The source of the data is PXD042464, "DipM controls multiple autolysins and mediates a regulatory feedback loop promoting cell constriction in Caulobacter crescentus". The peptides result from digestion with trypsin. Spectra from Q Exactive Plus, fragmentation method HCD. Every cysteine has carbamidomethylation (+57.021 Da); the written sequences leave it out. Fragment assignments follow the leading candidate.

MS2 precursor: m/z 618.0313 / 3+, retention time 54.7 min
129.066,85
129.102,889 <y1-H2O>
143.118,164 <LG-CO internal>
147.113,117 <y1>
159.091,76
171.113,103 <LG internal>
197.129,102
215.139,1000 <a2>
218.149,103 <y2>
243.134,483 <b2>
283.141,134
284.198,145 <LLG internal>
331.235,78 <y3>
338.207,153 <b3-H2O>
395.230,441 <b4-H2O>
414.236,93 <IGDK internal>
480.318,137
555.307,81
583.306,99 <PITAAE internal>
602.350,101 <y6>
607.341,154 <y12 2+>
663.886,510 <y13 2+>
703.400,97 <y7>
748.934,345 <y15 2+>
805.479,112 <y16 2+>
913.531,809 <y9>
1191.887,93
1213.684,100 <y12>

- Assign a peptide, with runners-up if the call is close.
  ELLGIIGDKPITAAELAK (99%)